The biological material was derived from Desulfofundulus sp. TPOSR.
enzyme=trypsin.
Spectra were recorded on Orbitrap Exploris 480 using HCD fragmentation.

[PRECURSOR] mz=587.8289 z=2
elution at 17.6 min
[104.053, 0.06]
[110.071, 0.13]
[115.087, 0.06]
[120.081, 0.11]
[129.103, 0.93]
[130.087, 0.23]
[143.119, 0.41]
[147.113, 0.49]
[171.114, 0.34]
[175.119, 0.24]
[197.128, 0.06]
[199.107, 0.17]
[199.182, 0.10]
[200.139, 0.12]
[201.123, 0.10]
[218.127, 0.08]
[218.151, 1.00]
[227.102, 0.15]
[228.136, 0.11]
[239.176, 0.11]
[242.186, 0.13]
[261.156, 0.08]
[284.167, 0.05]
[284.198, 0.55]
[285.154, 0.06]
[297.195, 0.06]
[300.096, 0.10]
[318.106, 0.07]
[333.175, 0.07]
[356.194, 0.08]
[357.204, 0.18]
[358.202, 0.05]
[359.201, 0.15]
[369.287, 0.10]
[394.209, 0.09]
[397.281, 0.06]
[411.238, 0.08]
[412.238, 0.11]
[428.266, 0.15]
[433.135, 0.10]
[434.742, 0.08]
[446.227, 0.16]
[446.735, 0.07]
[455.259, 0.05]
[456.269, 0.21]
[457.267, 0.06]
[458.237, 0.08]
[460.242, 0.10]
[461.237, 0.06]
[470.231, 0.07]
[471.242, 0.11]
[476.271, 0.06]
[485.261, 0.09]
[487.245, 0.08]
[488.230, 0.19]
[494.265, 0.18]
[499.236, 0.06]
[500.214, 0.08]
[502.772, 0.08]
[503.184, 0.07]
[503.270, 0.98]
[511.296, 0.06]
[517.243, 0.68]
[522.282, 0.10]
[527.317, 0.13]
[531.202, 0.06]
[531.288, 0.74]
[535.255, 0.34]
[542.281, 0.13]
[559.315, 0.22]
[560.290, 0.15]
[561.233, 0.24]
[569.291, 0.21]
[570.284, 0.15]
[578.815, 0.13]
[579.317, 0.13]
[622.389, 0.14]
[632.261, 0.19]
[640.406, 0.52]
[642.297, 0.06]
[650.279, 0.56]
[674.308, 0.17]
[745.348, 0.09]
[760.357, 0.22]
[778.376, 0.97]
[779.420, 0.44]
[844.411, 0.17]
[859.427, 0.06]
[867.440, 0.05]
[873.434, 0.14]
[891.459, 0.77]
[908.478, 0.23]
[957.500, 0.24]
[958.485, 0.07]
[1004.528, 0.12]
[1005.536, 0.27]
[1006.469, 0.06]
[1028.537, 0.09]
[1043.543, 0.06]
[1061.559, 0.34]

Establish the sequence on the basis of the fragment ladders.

Given a precursor m/z of 587.8289 and a charge of 2+, the neutral mass equals 1173.643 Da.

With water plus a proton (19.018) as the starting point, the y ladder from the C-terminus reads:
y1 147.113: +128.095 = K
y2 218.151: +71.038 = A
y3 333.175: +115.024 = D
y(n) 535.255: +202.080 = a gap that could be A + M, or C + V, or T + T
y(n) 650.279: +115.024 = D
y(n) 778.376: +128.097 = K
y(n) 891.459: +113.083 = L/I
y(n) 1004.528: +113.069 = L/I
y(n) 1061.559: +57.031 = G
MH+ minus the last y ion: 113.09 = L/I

From a start of one proton (1.007), the b ions read from the N-terminal end:
b2 171.114: +170.107 = a gap that could be A + V, or G + L/I
b3 284.198: +113.084 = L/I
b4 397.281: +113.083 = L/I
b6 640.406: +243.125 = a gap that could be D + K, or R + S
b(n) 957.500: +317.094 = an open gap
b(n) 1028.537: +71.037 = A
Last b ion to whole peptide (MH+, less water): 128.10 = K

Combined: LGLLKD[gap 202.080]DAK. These steps give only the mass of each gap. Any L could be I.

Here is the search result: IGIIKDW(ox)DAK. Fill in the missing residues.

W(ox) weighs 202.074, for the gap of 202.080.
Its calculated mass is 1173.639 Da, and the precursor gives 1173.643.

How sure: very likely
Peak identities:
129.103 → y1-18
130.087 → y1-17
143.119 → a2
147.113 → y1
171.114 → b2
200.139 → y2-18
201.123 → y2-17
218.151 → y2
242.186 → internal IK
284.198 → b3
333.175 → y3
369.287 → a4
397.281 → b4
433.135 → internal DW(ox)D
446.227 → y7(2+)
494.265 → y8-17(2+)
502.772 → y8(2+)
517.243 → y4-18
522.282 → y9-18(2+)
531.288 → y9(2+)
535.255 → y4
561.233 → internal KDW(ox)D
578.815 → precursor-18(2+)
579.317 → precursor-17(2+)
622.389 → b6-18
632.261 → y5-18
640.406 → b6
650.279 → y5
760.357 → y6-18
778.376 → y6
873.434 → y7-18
891.459 → y7
957.500 → b8
1004.528 → y8
1028.537 → b9
1043.543 → y9-18
1061.559 → y9